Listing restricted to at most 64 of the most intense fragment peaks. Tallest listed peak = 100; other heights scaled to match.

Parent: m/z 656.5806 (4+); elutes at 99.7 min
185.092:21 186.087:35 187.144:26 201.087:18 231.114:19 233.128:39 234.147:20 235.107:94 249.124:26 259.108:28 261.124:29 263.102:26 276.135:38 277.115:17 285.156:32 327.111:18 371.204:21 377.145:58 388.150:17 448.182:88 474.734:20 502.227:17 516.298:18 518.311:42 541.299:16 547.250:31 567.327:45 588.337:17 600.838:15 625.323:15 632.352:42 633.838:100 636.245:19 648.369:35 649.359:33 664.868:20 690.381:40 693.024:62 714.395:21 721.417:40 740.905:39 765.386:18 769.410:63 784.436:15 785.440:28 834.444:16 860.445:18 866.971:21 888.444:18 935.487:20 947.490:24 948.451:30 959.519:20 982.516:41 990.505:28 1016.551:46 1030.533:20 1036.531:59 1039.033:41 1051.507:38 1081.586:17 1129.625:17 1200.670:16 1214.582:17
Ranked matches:
1. DFNAVPSC[+57.0215]YQLQAISSKFPVHSK	0.99
PTMs: carbamidomethylation on C8; Molecular formula: C118H179N31O35S; Calculated mass: 2622.2901 Da; Precursor error: +1.2 ppm; Explained intensity: 40%; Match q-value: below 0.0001; Protein match: NACHT domain-containing protein (NEMVEDRAFT_v1g94204, A7RUS0); Position in protein: 124-146; Measured neutral mass: 2622.293 Da; Residues the ladder does not order: D1-F2, S7-C8, S15-K17, P19-V20, S22-K23
Labelled peaks: 234.147 is y2; 235.107 is a2; 263.102 is b2; 285.156 is NAV internal; 371.204 is y3; 377.145 is b3; 448.182 is b4; 547.250 is b5; 567.327 is y5; 600.838 is y11 2+; 636.245 is PSC[+57.0215]YQ internal; 664.868 is y12 2+; 693.024 is y18 3+; 714.395 is y6; 721.417 is y13 2+; 785.440 is y14 2+; 866.971 is y15 2+; 990.505 is y17 2+; 1016.551 is y9; 1039.033 is y18 2+; 1129.625 is y10; 1200.670 is y11

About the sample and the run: The biological source of the sample is Nematostella vectensis. Digest: trypsin. Instrument: Q Exactive; fragmentation: HCD.